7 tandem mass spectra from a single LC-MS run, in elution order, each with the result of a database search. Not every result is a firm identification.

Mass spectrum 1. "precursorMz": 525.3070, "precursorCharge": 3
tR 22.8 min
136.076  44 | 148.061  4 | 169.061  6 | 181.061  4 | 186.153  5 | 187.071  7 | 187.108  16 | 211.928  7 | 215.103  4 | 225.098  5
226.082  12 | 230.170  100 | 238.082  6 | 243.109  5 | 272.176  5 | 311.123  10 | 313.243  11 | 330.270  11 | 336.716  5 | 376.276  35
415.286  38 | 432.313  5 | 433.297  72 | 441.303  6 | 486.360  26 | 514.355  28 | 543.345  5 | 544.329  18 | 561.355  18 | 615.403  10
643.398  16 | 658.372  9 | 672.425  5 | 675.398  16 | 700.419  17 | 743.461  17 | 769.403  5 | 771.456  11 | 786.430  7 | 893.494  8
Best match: K(tmt)GVEGAQNQGK(tmt) (confidence 0.95)
Chemical formula: C61[13C]8H118N18[15N]2O21
Monoisotopic mass: 1572.8989 Da
Fragment ions: EG-H2O internal 169.061 | EG internal 187.071 | tag ion 230.170 | QN internal 243.109 | a(1) 330.270 | y(1) 376.276 | b(2) 415.286 | y(2) 433.297 | a(3) 486.360 | b(3) 514.355 | y(3)-H2O 543.345 | y(3)-NH3 544.329 | y(3) 561.355 | a(4) 615.403 | b(4) 643.398 | y(4)-NH3 658.372 | a(5) 672.425 | y(4) 675.398 | b(5) 700.419 | a(6) 743.461 | b(6) 771.456 | y(5)-NH3 786.430

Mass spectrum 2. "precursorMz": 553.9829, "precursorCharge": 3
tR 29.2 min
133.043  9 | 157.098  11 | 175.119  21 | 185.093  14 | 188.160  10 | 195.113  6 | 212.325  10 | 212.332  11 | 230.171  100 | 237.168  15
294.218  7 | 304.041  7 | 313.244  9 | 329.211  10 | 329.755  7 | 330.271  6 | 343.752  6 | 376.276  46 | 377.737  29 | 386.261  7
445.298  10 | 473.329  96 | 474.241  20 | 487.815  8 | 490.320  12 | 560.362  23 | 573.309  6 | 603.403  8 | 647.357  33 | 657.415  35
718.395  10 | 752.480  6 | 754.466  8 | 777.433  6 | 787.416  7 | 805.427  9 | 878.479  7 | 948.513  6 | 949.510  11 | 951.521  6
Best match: SK(tmt)SDASTPPSPK(tmt) (confidence 0.99)
Chemical formula: C66[13C]8H124N16[15N]2O24
Monoisotopic mass: 1658.9245 Da
Fragment ions: PS-CO internal 157.098 | PS internal 185.093 | PP internal 195.113 | tag ion 230.171 | y(2)²⁺ 237.168 | y(4)²⁺ 329.211 | y(1) 376.276 | y(5)²⁺ 377.737 | b(2) 445.298 | y(2) 473.329 | y(3) 560.362 | b(4) 647.357 | y(4) 657.415 | b(5) 718.395 | y(5) 754.466 | a(6) 777.433 | b(6)-H2O 787.416 | b(6) 805.427

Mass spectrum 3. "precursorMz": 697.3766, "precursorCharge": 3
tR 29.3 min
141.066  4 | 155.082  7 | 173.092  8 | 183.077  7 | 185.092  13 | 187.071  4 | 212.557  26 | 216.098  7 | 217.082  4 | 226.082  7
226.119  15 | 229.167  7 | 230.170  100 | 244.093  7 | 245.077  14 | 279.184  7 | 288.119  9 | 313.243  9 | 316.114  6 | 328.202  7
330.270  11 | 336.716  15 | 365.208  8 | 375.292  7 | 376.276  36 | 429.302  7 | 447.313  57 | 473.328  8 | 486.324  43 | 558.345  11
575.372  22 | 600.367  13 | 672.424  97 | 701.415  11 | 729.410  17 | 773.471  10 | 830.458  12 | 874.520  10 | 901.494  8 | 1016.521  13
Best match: K(tmt)QNETADEATTPQAK(tmt) (confidence 0.98)
Chemical formula: C82[13C]8H150N22[15N]2O32
Monoisotopic mass: 2089.1057 Da
Fragment ions: TA-H2O internal 155.082 | TA internal 173.092 | AD internal 187.071 | NE-CO internal 216.098 | DE-CO internal 217.082 | NE-H2O internal 226.082 | PQ internal 226.119 | tag ion 230.170 | NE internal 244.093 | DE internal 245.077 | TAD internal 288.119 | ADE internal 316.114 | y(4)-NH3²⁺ 328.202 | a(1) 330.270 | y(4)²⁺ 336.716 | b(4)²⁺ 365.208 | y(1) 376.276 | y(2)-H2O 429.302 | y(2) 447.313 | b(2) 486.324 | y(3)-NH3 558.345 | y(3) 575.372 | b(3) 600.367 | y(4) 672.424 | a(4) 701.415 | b(4) 729.410 | y(5) 773.471 | b(5) 830.458 | y(6) 874.520 | b(6) 901.494 | b(7) 1016.521

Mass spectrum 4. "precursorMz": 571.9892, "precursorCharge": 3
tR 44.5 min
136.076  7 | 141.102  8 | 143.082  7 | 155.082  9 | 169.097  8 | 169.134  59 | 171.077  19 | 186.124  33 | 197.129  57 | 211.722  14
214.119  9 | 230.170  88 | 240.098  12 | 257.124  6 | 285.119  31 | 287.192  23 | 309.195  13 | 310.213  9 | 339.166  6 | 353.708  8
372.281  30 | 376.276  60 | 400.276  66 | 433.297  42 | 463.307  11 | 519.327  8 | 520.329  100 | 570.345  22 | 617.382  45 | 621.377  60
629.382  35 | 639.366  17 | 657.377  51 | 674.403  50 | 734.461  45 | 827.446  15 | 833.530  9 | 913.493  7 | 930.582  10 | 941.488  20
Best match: (tmt)-GLP(ox)GSP(ox)GNVGPSGK(tmt) (confidence 0.75)
Fragment ions: P(ox)G-CO internal 143.082 | GP internal 155.082 | P(ox)G internal 171.077 | NV-CO internal 186.124 | NV internal 214.119 | tag ion 230.170 | P(ox)GN internal 285.119 | b(1) 287.192 | y(4)²⁺ 309.195 | a(2) 372.281 | y(1) 376.276 | b(2) 400.276 | y(2) 433.297 | y(3) 520.329 | b(4) 570.345 | y(4) 617.382 | a(5) 629.382 | b(5)-H2O 639.366 | b(5) 657.377 | y(5) 674.403 | b(7) 827.446 | a(8) 913.493 | b(8) 941.488

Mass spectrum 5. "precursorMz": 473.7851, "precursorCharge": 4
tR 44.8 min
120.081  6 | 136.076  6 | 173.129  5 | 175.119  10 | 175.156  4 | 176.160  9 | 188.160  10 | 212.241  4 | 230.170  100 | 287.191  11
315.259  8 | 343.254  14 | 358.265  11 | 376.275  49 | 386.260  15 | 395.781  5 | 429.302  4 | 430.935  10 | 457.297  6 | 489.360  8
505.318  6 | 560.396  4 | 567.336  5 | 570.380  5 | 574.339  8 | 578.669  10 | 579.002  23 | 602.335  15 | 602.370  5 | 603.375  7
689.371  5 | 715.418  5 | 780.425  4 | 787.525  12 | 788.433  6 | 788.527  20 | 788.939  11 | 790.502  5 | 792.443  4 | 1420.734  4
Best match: (tmt)-GVSEIVHEGK(tmt)K(tmt) and a sodium ion in place of a proton (+21.982 Da), position not fixed by the fragments (confidence 0.90)
Fragment ions: tag ion 230.170 | b(1) 287.191 | a(2) 358.265 | y(1) 376.275 | b(2) 386.260 | y(3)²⁺ 395.781 | y(7)³⁺ 430.935 | a(4) 574.339 | b(4) 602.335 | b(5) 715.418

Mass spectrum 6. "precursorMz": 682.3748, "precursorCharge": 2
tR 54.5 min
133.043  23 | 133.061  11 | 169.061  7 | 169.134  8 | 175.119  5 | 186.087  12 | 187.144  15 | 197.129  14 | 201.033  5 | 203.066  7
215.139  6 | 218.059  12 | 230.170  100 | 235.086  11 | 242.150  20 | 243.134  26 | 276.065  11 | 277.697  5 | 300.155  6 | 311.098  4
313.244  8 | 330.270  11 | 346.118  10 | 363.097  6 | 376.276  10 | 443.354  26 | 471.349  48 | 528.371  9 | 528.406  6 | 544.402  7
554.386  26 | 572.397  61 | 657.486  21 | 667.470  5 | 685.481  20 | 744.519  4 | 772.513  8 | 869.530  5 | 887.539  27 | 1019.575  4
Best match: K(tmt)ITISDC(cam)GQL (confidence 0.80)
Fragment ions: imm. C(cam) 133.043 | GQ internal 186.087 | IT-CO internal 187.144 | IT-H2O internal 197.129 | SD internal 203.066 | IT internal 215.139 | C(cam)G internal 218.059 | tag ion 230.170 | y(2)-H2O 242.150 | y(2)-NH3 243.134 | DC(cam) internal 276.065 | y(3)-NH3 300.155 | a(1) 330.270 | C(cam)GQ internal 346.118 | SDC(cam) internal 363.097 | a(2) 443.354 | b(2) 471.349 | a(3) 544.402 | b(3)-H2O 554.386 | b(3) 572.397 | a(4) 657.486 | b(4)-H2O 667.470 | b(4) 685.481 | a(5) 744.519 | b(5) 772.513 | b(6)-H2O 869.530 | b(6) 887.539

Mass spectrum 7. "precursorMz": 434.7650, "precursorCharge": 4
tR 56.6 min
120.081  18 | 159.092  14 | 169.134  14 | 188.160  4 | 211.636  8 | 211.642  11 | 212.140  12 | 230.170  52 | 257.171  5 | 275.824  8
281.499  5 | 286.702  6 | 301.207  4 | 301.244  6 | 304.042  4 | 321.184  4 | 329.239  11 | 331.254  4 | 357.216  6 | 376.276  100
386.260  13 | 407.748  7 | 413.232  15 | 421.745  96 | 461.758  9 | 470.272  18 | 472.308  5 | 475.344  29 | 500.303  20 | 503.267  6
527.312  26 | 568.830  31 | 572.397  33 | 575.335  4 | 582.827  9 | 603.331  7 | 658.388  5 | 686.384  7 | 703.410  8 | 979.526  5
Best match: (tmt)-VGNWRPPQPVK(tmt) (confidence 0.99)
Chemical formula: C75[13C]8H132N20[15N]2O18
Monoisotopic mass: 1735.0299 Da
Specificity: one end was not made by the enzyme
Fragment ions: imm. W 159.092 | tag ion 230.170 | y(3)²⁺ 286.702 | a(1) 301.244 | b(1) 329.239 | y(1) 376.276 | b(2) 386.260 | b(5)-NH3²⁺ 413.232 | b(5)²⁺ 421.745 | b(6)-NH3²⁺ 461.758 | b(6)²⁺ 470.272 | a(3) 472.308 | y(2) 475.344 | b(3) 500.303 | y(3) 572.397 | b(8)²⁺ 582.827 | a(4) 658.388 | b(4) 686.384

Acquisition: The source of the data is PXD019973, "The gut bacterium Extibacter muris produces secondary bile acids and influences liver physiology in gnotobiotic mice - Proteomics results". Origin (species): Mus musculus. The proteins underwent trypsin digestion. Recorded on Q Exactive HF.